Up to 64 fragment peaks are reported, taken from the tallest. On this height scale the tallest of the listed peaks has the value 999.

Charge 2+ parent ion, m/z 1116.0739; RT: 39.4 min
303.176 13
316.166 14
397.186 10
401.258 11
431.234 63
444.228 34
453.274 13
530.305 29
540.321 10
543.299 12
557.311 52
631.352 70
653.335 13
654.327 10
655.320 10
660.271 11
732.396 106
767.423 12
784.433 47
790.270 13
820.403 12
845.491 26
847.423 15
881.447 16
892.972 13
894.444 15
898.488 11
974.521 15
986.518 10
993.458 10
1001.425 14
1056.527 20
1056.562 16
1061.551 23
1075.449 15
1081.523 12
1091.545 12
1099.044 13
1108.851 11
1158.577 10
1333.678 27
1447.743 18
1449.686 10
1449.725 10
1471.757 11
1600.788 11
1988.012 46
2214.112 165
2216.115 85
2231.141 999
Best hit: MIALQNLNGTNSELTTVQQR
Match confidence: 99%
Calculated monoisotopic mass: 2230.1376 Da
Backbone bonds with an ion: 13 of 19
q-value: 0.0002
From protein: Flagellin FljK (fljK, P18913)
Protein's organism: Caulobacter vibrioides
Specificity: one end was not made by the enzyme
Peaks accounted for: {"303.176": "y2", "431.234": "y3", "530.305": "y4", "631.352": "y5", "732.396": "y6", "845.491": "y7", "974.521": "y8", "1061.551": "y9", "1333.678": "y12", "316.166": "b3", "557.311": "b5", "784.433": "b7", "898.488": "b8", "1056.562": "b10", "1600.788": "b15", "1158.577": "y10-NH3", "653.335": "b6-H2O", "654.327": "b6-NH3", "767.423": "b7-NH3", "881.447": "b8-NH3", "2231.141": "parent"}

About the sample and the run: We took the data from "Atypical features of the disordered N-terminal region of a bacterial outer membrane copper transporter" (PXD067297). This one is from Caulobacter vibrioides NA1000. Experimental condition: strain: NA1000; medium: PYE. The protease here was trypsin. MS/MS acquired on timsTOF Pro.